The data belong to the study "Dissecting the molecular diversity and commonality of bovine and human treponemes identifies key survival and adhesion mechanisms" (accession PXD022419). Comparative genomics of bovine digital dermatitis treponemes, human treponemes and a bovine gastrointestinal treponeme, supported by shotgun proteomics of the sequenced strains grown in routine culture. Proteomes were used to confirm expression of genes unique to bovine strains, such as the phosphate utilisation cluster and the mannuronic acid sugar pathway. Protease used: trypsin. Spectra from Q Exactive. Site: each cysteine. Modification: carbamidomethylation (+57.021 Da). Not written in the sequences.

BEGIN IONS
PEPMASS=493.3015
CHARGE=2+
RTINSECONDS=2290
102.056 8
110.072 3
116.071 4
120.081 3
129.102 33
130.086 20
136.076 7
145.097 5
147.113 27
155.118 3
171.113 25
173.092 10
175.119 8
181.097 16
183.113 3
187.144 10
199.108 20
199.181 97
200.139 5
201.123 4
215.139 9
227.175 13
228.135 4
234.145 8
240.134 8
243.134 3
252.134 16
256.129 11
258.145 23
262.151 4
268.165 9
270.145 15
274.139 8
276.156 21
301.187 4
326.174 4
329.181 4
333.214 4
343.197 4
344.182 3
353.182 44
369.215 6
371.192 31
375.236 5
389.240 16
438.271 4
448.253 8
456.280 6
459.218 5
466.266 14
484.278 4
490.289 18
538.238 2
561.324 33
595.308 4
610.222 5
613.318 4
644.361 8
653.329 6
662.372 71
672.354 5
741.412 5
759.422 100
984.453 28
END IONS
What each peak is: 147.113 is y1 +K; 276.156 is y2 +E; 389.240 is y3 +I; 490.289 is y4 +T; 561.324 is y5 +A; 662.372 is y6 +T; 759.422 is y7 +P; 227.175 is b2 +LL; 129.102 is y1-H2O; 130.086 is y1-NH3; 258.145 is y2-H2O; 644.361 is y6-H2O; 741.412 is y7-H2O; 199.181 is a2; 145.097 is internal TA-CO; 171.113 is internal PT-CO; 173.092 is internal TA; 181.097 is internal PT-H2O; 187.144 is internal TI-CO; 199.108 is internal PT; 215.139 is internal TI; 243.134 is internal IE; 252.134 is internal PTA-H2O; 256.129 is internal TAT-H2O; 270.145 is internal PTA; 274.139 is internal TAT; 326.174 is internal TIE-H2O; 344.182 is internal TIE; 371.192 is internal PTAT; 484.278 is internal PTATI; 613.318 is internal PTATIE; 102.056 is Imm-E
Ranking:
* LLPTATIEK (0.99)
PTMs: none; Molecular formula: C45H80N10O14; Share of listed intensity explained: 75%; Bonds covered: 7 of 8; Protein: Metalloprotease TldD/E C-terminal domain-containing protein (FUT82_12650, A0A0B7GWA9); Neutral mass: 984.588 Da; Order not fixed by the main ion series: none